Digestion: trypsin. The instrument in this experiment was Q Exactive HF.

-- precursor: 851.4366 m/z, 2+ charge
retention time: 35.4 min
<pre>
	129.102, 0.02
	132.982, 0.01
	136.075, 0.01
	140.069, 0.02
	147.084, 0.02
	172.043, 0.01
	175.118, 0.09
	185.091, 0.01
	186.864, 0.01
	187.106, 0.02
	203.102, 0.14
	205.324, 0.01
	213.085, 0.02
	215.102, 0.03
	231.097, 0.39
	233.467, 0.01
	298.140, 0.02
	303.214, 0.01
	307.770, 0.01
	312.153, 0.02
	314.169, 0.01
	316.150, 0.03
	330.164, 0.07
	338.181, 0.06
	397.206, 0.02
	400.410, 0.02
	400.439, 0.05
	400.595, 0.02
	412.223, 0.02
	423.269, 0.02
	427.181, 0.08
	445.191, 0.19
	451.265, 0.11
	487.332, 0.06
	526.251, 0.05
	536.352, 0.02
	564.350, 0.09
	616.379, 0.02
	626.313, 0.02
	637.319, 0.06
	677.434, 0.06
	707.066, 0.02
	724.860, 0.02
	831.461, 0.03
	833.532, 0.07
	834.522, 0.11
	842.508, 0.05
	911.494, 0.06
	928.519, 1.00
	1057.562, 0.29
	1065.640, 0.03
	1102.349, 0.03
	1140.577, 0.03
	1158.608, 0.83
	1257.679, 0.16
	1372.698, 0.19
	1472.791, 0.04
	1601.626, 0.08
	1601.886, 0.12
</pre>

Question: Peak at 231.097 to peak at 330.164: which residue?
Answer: The match is valine (V): gap 99.067, residue mass 99.068.

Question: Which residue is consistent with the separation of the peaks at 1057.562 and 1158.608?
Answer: The residue matching the gap of 101.046 is threonine (T), residue mass 101.048.

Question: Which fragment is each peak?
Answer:
- 175.12: y(1)
- 187.11: internal VD-CO
- 203.10: a(2)
- 213.09: b(2)-H2O
- 215.10: internal VD
- 231.10: b(2)
- 298.14: internal DVT-H2O
- 303.21: y(2)
- 312.15: b(3)-H2O
- 314.17: internal VDV
- 316.15: internal DVT
- 330.16: b(3)
- 427.18: b(4)-H2O
- 445.19: b(4)
- 487.33: y(4)
- 526.25: b(5)-H2O
- 616.38: y(5)
- 626.31: internal PTNEAL
- 831.46: y(7)
- 911.49: y(8)-NH3
- 928.52: y(8)
- 1057.56: y(9)
- 1158.61: y(10)
- 1257.68: y(11)
- 1372.70: y(12)

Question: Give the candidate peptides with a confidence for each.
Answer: TEVDVTEPTNEALKR (prob. 0.99)

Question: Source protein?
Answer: Glycogen [starch] synthase (A0A3Q0KCW2), residues 83 to 97.

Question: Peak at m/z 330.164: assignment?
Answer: The peak at m/z 330.164 is the ion b(3), which here means the first 3 residues (TEV), charge 1+.

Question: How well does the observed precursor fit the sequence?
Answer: A theoretical m/z of 851.4363 puts the error at +0.3 ppm.